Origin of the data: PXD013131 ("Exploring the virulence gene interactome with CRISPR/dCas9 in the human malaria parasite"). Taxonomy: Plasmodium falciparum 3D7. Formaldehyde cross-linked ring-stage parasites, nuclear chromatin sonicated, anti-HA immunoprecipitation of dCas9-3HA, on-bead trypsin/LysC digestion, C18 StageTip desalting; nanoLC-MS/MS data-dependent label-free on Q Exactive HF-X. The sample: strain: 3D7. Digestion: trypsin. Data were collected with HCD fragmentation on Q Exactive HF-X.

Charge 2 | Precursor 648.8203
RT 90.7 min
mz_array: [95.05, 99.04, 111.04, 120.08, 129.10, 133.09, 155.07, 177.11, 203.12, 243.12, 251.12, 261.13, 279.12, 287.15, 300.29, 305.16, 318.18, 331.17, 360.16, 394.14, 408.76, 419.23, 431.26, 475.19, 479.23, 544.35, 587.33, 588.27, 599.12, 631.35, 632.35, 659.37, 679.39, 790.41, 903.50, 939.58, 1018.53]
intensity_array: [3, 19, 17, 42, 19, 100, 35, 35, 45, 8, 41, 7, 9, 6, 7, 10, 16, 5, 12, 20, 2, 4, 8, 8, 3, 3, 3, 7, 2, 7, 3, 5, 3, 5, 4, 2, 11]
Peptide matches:
1. FMDIMDIIGKN (99%)
Calculated monoisotopic mass: 1295.6254 Da
Precursor mass error: +0.5 ppm
Matched intensity: 34%
Bonds covered: 7 of 10
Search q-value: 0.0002
Source protein: Uncharacterized protein (PF3D7_1006500, Q8IJX6)
Protein positions: 310-320
Order taken from the database: F1-M2, G9-N11
Labelled peaks: 318.18 -> y3; 431.26 -> y4; 544.35 -> y5; 659.37 -> y6; 790.41 -> y7; 903.50 -> y8; 1018.53 -> y9; 279.12 -> b2; 394.14 -> b3; 251.12 -> a2; 360.16 -> internal MDI; 475.19 -> internal DIMD; 120.08 -> F immonium